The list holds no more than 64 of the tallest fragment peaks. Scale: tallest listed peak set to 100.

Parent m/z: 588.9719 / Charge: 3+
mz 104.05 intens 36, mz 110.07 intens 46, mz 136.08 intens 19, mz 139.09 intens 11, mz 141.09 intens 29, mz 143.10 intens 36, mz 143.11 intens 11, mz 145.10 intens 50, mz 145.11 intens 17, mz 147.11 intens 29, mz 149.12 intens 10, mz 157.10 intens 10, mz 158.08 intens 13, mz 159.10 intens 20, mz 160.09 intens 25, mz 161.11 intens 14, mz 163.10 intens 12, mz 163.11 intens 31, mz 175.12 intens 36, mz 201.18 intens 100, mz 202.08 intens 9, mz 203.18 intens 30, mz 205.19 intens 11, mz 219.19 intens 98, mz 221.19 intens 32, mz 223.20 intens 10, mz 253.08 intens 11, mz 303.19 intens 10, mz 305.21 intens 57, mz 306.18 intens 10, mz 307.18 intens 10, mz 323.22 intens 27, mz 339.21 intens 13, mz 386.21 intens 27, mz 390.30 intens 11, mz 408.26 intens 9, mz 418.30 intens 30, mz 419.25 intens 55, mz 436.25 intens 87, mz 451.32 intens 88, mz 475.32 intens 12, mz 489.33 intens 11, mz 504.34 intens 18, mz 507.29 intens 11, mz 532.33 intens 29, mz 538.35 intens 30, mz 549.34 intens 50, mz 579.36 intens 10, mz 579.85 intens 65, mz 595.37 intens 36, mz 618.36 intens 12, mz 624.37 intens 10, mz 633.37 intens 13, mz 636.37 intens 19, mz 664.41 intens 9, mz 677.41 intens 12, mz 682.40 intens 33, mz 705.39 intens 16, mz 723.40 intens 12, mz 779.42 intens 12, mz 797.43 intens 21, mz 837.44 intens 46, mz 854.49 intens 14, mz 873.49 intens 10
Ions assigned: 451.32 y1, 538.35 y2, 595.37 y3, 682.40 y4, 797.43 y5, 436.25 b1, 549.34 b2, 636.37 b3, 723.40 b4, 837.44 b5, 779.42 y5-H2O, 618.36 b3-H2O, 705.39 b4-H2O, 408.26 a1, 104.05 imm. M, 305.21 whole tag
Possible peptides:
  (+304.21)-MISSNMDSGSK(+304.21) [secure]
Precursor error: -3.9 ppm
Share of listed intensity explained: 33%
Bonds covered: 10 of 10
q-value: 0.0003
Peptide ends: one end was not made by the enzyme
Stretches of unproven order: none

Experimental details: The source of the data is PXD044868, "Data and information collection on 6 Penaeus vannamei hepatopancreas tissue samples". Sample organism: Penaeus vannamei. Sample conditions: material: hepatopancreas; treatment: white spot syndrome virus infection; time: 12 h post infection. enzyme=trypsin. Which instrument? Q Exactive HF.